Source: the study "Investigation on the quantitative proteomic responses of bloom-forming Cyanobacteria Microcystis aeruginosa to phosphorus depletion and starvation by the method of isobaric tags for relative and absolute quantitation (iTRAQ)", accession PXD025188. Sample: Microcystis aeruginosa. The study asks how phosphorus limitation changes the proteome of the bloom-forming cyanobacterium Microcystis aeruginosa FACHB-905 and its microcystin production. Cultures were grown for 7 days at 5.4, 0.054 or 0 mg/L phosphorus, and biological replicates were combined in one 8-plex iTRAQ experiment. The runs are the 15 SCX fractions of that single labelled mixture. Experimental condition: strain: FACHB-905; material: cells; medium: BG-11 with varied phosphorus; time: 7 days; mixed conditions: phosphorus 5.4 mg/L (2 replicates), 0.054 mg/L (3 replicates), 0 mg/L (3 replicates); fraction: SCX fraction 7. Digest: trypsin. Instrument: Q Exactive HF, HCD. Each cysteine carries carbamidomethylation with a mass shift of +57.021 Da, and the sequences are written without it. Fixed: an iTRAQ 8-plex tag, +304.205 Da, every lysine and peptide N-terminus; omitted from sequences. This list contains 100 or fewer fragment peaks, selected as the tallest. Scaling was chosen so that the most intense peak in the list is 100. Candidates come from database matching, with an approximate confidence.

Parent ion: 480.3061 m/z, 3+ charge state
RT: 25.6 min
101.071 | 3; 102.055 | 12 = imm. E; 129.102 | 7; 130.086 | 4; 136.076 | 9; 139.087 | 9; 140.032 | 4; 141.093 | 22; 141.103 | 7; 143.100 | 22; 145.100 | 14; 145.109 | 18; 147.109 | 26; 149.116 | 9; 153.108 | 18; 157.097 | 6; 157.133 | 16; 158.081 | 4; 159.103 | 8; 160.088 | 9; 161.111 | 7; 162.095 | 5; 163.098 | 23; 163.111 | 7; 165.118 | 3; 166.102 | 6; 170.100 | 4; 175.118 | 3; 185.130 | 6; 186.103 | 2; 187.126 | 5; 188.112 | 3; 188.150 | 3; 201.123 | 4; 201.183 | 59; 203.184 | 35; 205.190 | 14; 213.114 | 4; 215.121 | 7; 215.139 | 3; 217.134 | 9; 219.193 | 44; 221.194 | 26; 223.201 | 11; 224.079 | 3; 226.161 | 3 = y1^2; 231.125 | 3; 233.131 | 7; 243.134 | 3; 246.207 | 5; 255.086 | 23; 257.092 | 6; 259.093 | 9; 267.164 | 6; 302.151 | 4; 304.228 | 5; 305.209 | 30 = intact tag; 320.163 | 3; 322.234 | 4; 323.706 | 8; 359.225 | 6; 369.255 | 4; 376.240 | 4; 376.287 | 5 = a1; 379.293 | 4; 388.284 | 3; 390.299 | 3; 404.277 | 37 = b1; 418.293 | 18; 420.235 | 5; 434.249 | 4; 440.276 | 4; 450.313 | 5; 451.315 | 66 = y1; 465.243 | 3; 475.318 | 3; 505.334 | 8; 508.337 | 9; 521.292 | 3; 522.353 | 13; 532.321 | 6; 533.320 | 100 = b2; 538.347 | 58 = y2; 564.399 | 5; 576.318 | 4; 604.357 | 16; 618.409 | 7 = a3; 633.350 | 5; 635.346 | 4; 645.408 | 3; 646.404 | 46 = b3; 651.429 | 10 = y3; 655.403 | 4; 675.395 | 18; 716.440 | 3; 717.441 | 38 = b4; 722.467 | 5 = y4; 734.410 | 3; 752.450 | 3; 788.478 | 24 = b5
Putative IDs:
1. VEIAAISK (prob. 99%)
Calculated mass: 1437.9016 Da
Error: -3.6 ppm
Explained intensity: 36%
Observed mass: 1437.896 Da
Order not shown by the fragments: none